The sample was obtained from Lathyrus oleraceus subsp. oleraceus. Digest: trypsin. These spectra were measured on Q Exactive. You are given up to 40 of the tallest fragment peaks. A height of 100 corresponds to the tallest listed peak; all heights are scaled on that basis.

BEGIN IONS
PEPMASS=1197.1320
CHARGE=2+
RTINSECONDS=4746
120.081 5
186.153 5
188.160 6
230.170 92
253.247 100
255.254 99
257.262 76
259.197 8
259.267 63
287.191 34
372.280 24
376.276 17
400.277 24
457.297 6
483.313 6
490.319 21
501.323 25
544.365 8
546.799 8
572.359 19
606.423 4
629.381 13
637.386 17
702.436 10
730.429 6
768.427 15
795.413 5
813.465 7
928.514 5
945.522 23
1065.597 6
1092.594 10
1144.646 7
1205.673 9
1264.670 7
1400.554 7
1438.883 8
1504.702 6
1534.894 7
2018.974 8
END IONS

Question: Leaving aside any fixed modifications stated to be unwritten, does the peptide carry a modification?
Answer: Affirmative: a TMT 6/10/11-plex tag on the N-terminus and a TMT 6/10/11-plex tag on K17.

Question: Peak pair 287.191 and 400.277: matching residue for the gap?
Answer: Difference 113.086, in line with leucine or isoleucine (L/I) (residue mass 113.084).

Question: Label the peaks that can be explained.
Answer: 376.28 [y1+]; 490.32 [y2+]; 637.39 [y3+]; 768.43 [y4+]; 287.19 [b1+]; 400.28 [b2+]; 501.32 [b3+]; 572.36 [b4+]; 629.38 [b5+]; 730.43 [b6+]; 945.52 [b8+]; 1092.59 [b9+]; 1205.67 [b10+]; 483.31 [b3-H2O+]; 813.47 [b7-H2O+]; 259.20 [a1+]; 372.28 [a2+]; 544.37 [a4+]; 702.44 [a6+]; 120.08 [F immonium]; 230.17 [cleaved tag]

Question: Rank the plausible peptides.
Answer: [TMT6plex]-GITAGTTNFLQEYMFNK[TMT6plex]
Certainty: near certain, 99%

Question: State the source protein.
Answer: Mitochondrial glycoprotein (KIW84_034391, A0A9D4XZC5, Pisum sativum), residues 218 to 234.

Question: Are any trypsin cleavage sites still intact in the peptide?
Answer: None present.

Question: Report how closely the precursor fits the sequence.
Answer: Theoretical m/z = 1197.1324, thus error = -0.3 ppm.